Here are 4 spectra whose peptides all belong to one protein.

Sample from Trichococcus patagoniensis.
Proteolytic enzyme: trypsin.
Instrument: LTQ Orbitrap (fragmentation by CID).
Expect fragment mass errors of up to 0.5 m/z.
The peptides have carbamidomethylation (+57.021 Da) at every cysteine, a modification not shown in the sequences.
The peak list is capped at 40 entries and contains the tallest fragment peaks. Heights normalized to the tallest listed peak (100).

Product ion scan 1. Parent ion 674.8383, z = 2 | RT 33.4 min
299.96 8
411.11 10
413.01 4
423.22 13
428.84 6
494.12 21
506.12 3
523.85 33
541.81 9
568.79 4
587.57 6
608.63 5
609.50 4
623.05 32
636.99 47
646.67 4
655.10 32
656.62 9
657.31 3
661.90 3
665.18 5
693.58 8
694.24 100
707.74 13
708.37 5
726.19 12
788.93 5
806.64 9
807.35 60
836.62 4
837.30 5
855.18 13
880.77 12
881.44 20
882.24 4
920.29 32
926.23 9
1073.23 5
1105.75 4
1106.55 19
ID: EIGELIAEAM(+15.99)EK
Confidence: 99%
Interpreted peaks: y6 694.24, y7 807.35, b6 655.10, y8 920.29, y5 623.05, y4 494.12, y10 1106.55, y3 423.22, b8 855.18, b7 726.19, b4-H2O 411.11, b5 541.81, b9 926.23, b3 299.96, b4 428.84, b7-H2O 708.37, b10 1073.23, b8-H2O 837.30

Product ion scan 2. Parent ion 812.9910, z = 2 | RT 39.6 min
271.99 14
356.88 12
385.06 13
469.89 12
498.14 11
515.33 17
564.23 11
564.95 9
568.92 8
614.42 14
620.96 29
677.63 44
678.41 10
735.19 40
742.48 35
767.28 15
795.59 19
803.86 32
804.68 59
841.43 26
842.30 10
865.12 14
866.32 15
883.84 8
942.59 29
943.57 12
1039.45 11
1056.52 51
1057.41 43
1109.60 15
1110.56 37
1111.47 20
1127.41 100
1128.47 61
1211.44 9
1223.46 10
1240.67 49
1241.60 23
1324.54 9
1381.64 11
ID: GVDILANTVKVTLGPK
Confidence: 99%
Interpreted peaks: y11 1127.41, y11 iso1 1128.47, y10 1056.52, y12 1240.67, y13²⁺ 677.63, y10 iso1 1057.41, y14²⁺ 735.19, b11 1110.56, y7 742.48, parent-H2O²⁺ 803.86, y9 942.59, y12²⁺ 620.96, y8 841.43, y12 iso1 1241.60, b11 iso1 1111.47, y5 515.33, y11-H2O 1109.60, b8-NH3 767.28, b9-NH3 866.32, b3 271.99, y6 614.42, b4 385.06, y9 iso1 943.57, b5 498.14, y11²⁺ 564.23, b14 1381.64, y10-NH3 1039.45, y8 iso1 842.30, b13 1324.54, b12 1211.44, b6 568.92

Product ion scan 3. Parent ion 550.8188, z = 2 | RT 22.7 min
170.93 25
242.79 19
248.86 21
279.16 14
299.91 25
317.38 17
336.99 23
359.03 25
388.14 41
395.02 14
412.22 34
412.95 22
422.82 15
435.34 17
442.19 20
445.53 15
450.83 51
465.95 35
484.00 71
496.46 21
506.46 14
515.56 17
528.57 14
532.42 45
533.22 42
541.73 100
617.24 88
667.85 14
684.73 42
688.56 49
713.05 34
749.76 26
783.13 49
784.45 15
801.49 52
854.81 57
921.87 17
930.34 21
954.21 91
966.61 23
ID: GIELATQAAVK
Confidence: 99%
Interpreted peaks: parent-H2O²⁺ 541.73, b10 954.21, y6 617.24, b5 484.00, y8 801.49, y4 388.14, y9²⁺ or b5-H2O 465.95, b7 713.05, b3 299.91, b2 170.93, b4 412.95, y9 930.34, b8 or y8-NH3 784.45, b4-H2O 395.02

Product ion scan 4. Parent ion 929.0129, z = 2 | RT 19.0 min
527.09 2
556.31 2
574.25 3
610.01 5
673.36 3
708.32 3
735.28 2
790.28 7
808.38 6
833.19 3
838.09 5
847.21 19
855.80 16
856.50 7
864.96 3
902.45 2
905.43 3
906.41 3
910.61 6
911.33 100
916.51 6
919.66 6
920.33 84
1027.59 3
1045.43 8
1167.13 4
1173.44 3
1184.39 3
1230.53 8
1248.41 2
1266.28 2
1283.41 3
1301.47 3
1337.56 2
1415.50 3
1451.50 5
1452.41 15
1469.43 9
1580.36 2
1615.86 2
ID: QIAENAGKEGSVVADKIK
Confidence: 99%
Interpreted peaks: b17-NH3²⁺ or b17-H2O²⁺ 847.21, b17²⁺ or y17-H2O²⁺ 855.80, b15-NH3 1452.41, b15 1469.43, y10 1045.43, y12 1230.53, y16²⁺ 808.38, y9 916.51, b15-H2O 1451.50, b6-NH3 610.01, y13 1301.47, y14 1415.50, y17²⁺ 864.96, y5 574.25, y14²⁺ 708.32, y11 1173.44, y6 673.36, b12 1184.39, y16 1615.86, b14-NH3 1337.56

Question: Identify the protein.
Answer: Chaperonin GroEL (groEL, A0A2T5I8C0).

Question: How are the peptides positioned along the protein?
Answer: GVDILANTVKVTLGPK (18-33), GIELATQAAVK (118-128), EIGELIAEAMEK (155-166), QIAENAGKEGSVVADKIK (450-467).

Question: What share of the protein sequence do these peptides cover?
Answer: 57 of its 537 residues (11%).